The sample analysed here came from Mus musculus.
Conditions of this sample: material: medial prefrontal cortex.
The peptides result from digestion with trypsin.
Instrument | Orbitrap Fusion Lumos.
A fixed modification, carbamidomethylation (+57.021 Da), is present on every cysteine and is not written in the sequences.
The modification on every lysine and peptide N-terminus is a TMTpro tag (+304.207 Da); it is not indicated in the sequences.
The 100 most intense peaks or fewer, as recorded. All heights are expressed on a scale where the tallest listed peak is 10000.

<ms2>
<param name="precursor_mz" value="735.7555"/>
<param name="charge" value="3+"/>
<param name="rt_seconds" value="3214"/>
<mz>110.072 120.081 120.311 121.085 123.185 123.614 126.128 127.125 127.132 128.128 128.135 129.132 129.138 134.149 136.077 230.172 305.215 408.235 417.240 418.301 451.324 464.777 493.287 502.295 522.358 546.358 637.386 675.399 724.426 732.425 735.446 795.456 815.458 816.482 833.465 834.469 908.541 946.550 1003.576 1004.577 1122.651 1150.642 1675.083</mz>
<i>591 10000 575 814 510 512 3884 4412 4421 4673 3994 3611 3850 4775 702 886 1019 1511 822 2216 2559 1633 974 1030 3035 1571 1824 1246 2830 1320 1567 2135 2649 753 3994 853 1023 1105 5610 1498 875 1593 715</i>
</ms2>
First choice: IQEGTLGFFIASDAK
Confidence: 0.99
Mods: only the fixed ones; Molecular formula: C89[13C]14H163N19[15N]4O29; Calculated monoisotopic mass: 2204.2338 Da; Precursor mass error: +4.9 ppm; Explained intensity: 87%; Bond coverage: 14 of 14; Organism: Mus musculus; Order not fixed by the main ion series: none
Fragment matches:
ion	m/z
y1	451.324
y2	522.358
y3	637.386
y4	724.426
y5	795.456
y6	908.541
b1	418.301
b2	546.358
b3	675.399
b4	732.425
b5	833.465
b6	946.550
b7	1003.576
b8	1150.642
b5-H2O	815.458
a8	1122.651
F immonium	120.081
cleaved tag	305.215
tag reporter	126.128
tag reporter	127.125
tag reporter	127.132
tag reporter	128.128
tag reporter	128.135
tag reporter	129.132
tag reporter	129.138
tag reporter	134.149
F immonium 13C	121.085
b5 13C	834.469
b7 13C	1004.577